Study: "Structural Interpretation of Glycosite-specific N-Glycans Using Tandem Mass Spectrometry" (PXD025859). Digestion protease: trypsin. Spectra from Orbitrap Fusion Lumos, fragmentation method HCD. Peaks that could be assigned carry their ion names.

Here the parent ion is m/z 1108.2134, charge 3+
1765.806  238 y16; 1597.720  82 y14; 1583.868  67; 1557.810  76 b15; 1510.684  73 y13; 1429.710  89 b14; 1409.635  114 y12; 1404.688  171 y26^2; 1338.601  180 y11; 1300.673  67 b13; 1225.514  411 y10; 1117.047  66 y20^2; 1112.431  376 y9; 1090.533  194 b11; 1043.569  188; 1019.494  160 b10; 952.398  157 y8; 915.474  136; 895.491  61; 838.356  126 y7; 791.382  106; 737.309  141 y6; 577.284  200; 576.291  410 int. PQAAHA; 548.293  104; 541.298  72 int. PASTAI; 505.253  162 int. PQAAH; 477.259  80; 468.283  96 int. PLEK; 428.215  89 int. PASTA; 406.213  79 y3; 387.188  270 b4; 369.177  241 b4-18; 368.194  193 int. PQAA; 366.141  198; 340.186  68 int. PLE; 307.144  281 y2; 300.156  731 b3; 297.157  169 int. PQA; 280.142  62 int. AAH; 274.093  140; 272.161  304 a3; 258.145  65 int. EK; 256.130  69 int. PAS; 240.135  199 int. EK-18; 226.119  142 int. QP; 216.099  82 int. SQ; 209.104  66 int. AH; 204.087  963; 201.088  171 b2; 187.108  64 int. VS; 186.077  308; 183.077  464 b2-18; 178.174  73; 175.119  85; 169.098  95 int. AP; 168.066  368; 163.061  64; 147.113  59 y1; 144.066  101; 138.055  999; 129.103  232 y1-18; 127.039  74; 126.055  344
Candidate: [+42.0106]-SAVSQPQAAHAPLEKPASTAILC[+57.0215]NTC[+57.0215]GNVC[+57.0215]K
ID confidence: 0.99
Modified residues: acetylation on the N-terminus, carbamidomethylation on C23, carbamidomethylation on C26 and carbamidomethylation on C30 | Elemental formula: C138H228N42O47S3 | Precursor error: +8.4 ppm | Protein match: Actin-binding LIM protein 2 (Ablim2, Q8BL65) | Organism: Mus musculus | Measured neutral mass: 3321.618 Da